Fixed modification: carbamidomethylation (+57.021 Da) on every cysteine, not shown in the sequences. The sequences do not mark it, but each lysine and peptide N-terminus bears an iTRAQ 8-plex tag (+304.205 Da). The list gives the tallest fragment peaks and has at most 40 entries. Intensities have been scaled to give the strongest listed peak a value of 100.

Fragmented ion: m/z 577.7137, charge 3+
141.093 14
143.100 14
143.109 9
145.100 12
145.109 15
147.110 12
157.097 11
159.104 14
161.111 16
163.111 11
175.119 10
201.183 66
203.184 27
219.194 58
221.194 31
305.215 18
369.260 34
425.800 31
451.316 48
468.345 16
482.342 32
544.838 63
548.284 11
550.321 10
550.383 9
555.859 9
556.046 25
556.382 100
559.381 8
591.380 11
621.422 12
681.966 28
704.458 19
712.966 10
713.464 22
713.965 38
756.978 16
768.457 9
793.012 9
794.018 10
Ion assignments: y1 451.316; y2 550.383; y3 621.422; y4 768.457; b1++ 369.260; b2++ 425.800; b3++ 482.342; b4++ 555.859; b5++ 591.380; y4-CH4SO 704.458; precursor-CH4SO+++ 556.382; tag ion 305.215
Best match: KLIM[+15.9949]AVK 99%
Precursor mass error: -3.7 ppm
Share of listed intensity explained: 36%
Order not shown by the fragments: none

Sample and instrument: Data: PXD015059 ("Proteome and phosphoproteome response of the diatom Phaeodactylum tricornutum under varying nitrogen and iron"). Sample source (organism): Phaeodactylum tricornutum. Recorded for this sample: material: cells; fraction: fraction 1. Acquisition was done on LTQ Orbitrap Velos.